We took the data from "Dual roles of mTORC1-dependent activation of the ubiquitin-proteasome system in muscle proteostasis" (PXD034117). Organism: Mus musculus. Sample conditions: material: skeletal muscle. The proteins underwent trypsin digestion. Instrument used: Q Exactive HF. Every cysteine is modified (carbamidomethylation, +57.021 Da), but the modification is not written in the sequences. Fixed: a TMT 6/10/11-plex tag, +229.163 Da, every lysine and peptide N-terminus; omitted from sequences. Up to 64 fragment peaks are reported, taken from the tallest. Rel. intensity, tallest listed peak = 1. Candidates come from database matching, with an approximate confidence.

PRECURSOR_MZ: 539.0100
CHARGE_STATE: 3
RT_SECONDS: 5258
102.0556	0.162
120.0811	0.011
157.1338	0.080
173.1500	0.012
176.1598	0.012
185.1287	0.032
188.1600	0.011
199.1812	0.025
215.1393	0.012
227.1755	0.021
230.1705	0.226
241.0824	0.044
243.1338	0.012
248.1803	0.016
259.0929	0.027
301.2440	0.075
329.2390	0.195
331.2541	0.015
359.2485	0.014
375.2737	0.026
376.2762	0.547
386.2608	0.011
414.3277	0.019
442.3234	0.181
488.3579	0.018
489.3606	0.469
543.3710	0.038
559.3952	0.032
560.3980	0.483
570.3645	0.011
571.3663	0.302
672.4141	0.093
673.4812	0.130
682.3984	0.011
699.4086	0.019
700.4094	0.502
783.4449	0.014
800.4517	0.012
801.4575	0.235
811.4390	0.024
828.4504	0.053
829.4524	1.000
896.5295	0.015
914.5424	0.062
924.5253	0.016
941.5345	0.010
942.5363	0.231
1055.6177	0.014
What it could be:
  VLEEELLALK (firm, 99%)
PTMs: only the fixed ones; Theoretical neutral mass: 1614.0010 Da; Cleavages seen: 9 of 9; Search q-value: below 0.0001; Source protein: 3-hydroxyisobutyryl-CoA hydrolase, mitochondrial (Hibch, Q8QZS1); Residues: 223-232; Taxon: Mus musculus
Peak assignments: 829.4524 b5; 376.2762 y1; 700.4094 b4; 560.3980 y3; 489.3606 y2; 571.3663 b3; 801.4575 a5; 942.5363 b6; 230.1705 cleaved tag; 329.2390 b1; 442.3234 b2; 102.0556 imm. E; 673.4812 y4; 672.4141 a4; 157.1338 int. LA-28; 301.2440 a1; 914.5424 a6; 241.0824 int. EE-18; 543.3710 a3; 185.1287 int. LA; 259.0929 int. EE; 199.1812 int. LL-28; 811.4390 b5-18; 227.1755 int. LL; 414.3277 a2; 924.5253 b6-18; 1055.6177 b7; 359.2485 y1-17; 243.1338 int. LE; 215.1393 int. LE-28; 682.3984 b4-18